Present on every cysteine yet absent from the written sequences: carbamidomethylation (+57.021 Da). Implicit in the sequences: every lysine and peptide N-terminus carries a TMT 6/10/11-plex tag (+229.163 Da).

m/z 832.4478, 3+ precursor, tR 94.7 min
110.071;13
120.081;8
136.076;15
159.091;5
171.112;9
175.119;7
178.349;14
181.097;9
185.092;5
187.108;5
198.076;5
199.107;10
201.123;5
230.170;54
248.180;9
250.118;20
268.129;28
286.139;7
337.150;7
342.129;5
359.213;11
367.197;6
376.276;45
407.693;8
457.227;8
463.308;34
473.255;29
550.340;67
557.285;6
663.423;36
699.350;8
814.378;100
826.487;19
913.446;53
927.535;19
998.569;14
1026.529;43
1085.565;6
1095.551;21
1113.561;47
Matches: {"ENPEDVLSPTSVATYLSSK": 0.99}
PTMs: only the fixed ones; Formula: C104[13C]8H181N23[15N]2O38; Calculated monoisotopic mass: 2494.3208 Da; Explained intensity: 87%; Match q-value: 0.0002; Order taken from the database: P3-E4, P9-V12
Fragment assignments:
| m/z | ion |
|---|---|
| 814.378 | b_5+ |
| 550.340 | y_3+ |
| 230.170 | tag ion |
| 913.446 | b_6+ |
| 1113.561 | b_8+ |
| 376.276 | y_1+ |
| 1026.529 | b_7+ |
| 663.423 | y_4+ |
| 463.308 | y_2+ |
| 473.255 | b_2+ |
| 268.129 | internal SPT-H2O |
| 1095.551 | b_8-H2O+ |
| 927.535 | y_6+ |
| 826.487 | y_5+ |
| 136.076 | imm. Y |
| 998.569 | y_7+ |
| 359.213 | b_1+ |
| 199.107 | internal PT |
| 181.097 | internal PT-H2O |
| 171.112 | internal VA |
| 699.350 | b_4+ |
| 457.227 | internal EDVL |
| 286.139 | internal SPT |
| 1085.565 | a_8+ |
| 342.129 | internal PED |
| 187.108 | internal SV |
| 185.092 | internal SP |
| 201.123 | internal LS |

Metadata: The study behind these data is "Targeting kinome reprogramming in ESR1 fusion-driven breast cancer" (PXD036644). Organisms in this study: Homo sapiens and Mus musculus. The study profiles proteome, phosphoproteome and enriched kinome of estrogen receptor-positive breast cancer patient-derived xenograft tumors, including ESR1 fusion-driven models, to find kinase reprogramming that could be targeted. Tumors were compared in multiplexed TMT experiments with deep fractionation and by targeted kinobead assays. Recorded for this sample: material: patient-derived xenograft tumor; clinical group: ER-positive breast cancer; fraction: 05. Enzyme: trypsin. Spectra were recorded on LTQ Orbitrap using HCD fragmentation.